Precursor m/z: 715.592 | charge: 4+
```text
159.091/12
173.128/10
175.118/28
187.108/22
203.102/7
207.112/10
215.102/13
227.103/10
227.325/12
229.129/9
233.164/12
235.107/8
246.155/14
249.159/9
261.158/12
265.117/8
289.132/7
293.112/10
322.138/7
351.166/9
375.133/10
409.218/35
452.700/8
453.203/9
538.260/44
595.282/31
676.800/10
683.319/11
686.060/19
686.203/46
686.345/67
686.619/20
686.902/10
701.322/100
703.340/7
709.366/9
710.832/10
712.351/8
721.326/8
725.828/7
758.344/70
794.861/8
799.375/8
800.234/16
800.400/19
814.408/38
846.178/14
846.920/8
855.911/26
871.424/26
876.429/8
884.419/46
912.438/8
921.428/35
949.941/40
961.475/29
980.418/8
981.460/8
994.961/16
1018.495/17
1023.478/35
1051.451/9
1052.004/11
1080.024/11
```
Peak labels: 175.118 = y1 +R, 246.155 = y2 +A, 409.218 = y3 +Y, 538.260 = y4 +E, 701.322 = y5 +Y, 351.166 = y5++, 814.408 = y6 +L, 961.475 = y7 +F, 215.102 = b2 +DV, 375.133 = b3 +C[+57.0215], 980.418 = b8, 1051.451 = b9 +A, 725.828 = b12++ +K[+57.0215]DV, 799.375 = b13++ +F, 855.911 = b14++ +L, 884.419 = b15++ +G, 949.941 = b16++ +M, 1023.478 = b17++ +F, 1080.024 = b18++ +L, 229.129 = y2-NH3, 683.319 = y5-H2O, 187.108 = a2, 207.112 = internal YA-CO, 233.164 = internal FL-CO, 235.107 = internal YA, 261.158 = internal FL, 265.117 = internal YE-CO, 289.132 = internal C[+57.0215]K, 293.112 = internal YE
Possible peptides:
- DVC[+57.0215]KNYAEAK[+57.0215]DVFLGMFLYEYAR, 0.60
- DVC[+57.0215]KNYAEAKD[+57.0215]VFLGMFLYEYAR, 0.10
Neutral mass: 2858.339 Da

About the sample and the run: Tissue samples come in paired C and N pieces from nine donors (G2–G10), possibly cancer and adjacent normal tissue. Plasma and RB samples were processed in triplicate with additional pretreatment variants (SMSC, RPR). The sample: material: plasma. Enzyme used for proteolysis: trypsin. Ions fragmented via HCD.